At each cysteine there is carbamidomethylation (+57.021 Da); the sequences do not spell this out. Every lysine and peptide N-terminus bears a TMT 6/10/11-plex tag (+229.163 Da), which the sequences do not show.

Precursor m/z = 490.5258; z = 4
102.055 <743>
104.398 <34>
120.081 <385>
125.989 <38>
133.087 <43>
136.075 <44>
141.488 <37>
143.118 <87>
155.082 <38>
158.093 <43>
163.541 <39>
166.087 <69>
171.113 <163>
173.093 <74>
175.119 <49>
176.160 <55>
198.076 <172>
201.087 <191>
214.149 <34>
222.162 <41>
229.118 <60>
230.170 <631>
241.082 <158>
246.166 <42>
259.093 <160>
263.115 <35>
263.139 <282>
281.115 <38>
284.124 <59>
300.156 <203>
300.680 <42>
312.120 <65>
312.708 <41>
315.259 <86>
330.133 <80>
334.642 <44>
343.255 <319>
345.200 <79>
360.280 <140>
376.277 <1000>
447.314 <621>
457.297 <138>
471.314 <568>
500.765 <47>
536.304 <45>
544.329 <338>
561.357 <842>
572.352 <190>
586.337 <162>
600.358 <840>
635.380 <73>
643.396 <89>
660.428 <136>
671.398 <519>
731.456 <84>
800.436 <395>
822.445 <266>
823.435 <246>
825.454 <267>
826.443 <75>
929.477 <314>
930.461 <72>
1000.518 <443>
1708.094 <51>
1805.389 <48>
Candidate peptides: {"LQEAEEAVEAVNAK": "99%"}
Elemental formula: C79[13C]8H145N19[15N]2O29
Calculated mass: 1958.0726 Da
Precursor mass error: +0.8 ppm
Explained intensity: 72%
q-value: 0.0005
Protein: Myosin-7 (MYH7, P12883)
Order taken from the database: V8-E9
Ions assigned: 102.055 -> E immonium | 143.118 -> internal AV-CO | 171.113 -> internal AV | 173.093 -> internal EA-CO | 201.087 -> internal EA | 229.118 -> internal VE | 230.170 -> intact tag | 241.082 -> internal EE-H2O | 259.093 -> internal EE | 300.156 -> internal EAV | 312.120 -> internal EAE-H2O | 315.259 -> a1 | 330.133 -> internal EAE | 343.255 -> b1 | 376.277 -> y1 | 447.314 -> y2 | 471.314 -> b2 | 544.329 -> y3-NH3 | 561.357 -> y3 | 600.358 -> b3 | 643.396 -> y4-NH3 | 660.428 -> y4 | 671.398 -> b4 | 731.456 -> y5 | 800.436 -> b5 | 929.477 -> b6 | 1000.518 -> b7

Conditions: The analysed material came from Homo sapiens. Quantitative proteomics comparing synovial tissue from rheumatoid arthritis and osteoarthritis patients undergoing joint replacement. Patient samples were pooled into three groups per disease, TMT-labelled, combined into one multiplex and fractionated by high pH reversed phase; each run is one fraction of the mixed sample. Recorded for this sample: run type: fraction series; material: synovial tissue; mixed groups: rheumatoid arthritis pools and osteoarthritis pools; extract: high pH reversed-phase peptide fraction. The protease here was trypsin. For these measurements the instrument was Q Exactive and fragmentation was done by HCD.